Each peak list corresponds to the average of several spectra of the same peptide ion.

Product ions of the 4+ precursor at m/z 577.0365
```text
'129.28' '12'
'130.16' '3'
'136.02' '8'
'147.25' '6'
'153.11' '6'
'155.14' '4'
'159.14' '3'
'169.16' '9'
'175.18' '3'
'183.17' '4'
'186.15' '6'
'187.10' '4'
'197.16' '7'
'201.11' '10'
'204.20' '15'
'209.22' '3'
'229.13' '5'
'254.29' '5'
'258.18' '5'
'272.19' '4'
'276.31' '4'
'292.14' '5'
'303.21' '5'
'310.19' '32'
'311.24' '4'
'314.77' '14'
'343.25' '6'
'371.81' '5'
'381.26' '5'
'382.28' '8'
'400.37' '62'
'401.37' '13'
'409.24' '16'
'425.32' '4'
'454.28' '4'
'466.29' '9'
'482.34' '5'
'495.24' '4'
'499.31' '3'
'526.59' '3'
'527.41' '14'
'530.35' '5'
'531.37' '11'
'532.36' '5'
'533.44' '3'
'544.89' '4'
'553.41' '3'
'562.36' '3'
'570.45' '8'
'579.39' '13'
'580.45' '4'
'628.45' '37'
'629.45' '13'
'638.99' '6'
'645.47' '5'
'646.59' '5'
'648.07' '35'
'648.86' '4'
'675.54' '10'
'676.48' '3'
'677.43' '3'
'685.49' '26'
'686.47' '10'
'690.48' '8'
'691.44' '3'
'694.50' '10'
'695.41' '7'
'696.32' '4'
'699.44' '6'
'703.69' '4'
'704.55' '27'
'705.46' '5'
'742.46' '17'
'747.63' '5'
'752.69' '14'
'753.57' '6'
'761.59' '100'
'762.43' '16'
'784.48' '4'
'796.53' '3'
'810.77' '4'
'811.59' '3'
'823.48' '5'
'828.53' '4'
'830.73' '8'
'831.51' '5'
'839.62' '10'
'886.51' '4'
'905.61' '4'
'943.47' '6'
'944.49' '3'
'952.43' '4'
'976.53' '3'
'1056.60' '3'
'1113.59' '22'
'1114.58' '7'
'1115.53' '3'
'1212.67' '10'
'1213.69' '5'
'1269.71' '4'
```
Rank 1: DGHVGIDEEARDINVGPMPVGK
Est. probability: 99%
PTMs: none | Chemical formula: C97H157N29O34S | Calculated monoisotopic mass: 2304.1168 Da | Explained intensity: 57% | Cleavages seen: 17 of 21
Matched peaks: 129.28 y(1)-H2O, 147.25 y(1), 155.14 b(2)-H2O, 204.20 y(2), 303.21 y(3), 310.19 b(3), 314.77 y(6)^2+, 400.37 y(4), 401.37 y(4) isotope, 409.24 b(4), 466.29 b(5), 531.37 y(5), 532.36 y(5) isotope, 579.39 b(6), 580.45 b(6) isotope, 628.45 y(6), 629.45 y(6) isotope, 648.07 b(12)^2+, 685.49 y(7), 686.47 y(7) isotope, 694.50 b(7), 704.55 b(13)^2+, 752.69 b(14)-H2O^2+, 761.59 b(14)^2+, 784.48 y(8), 823.48 b(8), 830.73 b(16)-H2O^2+, 839.62 b(16)^2+, 952.43 b(9)

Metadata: In terms of species, the sample is from Zea mays. These are HCD spectra. Fragment tolerance: 0.5 m/z.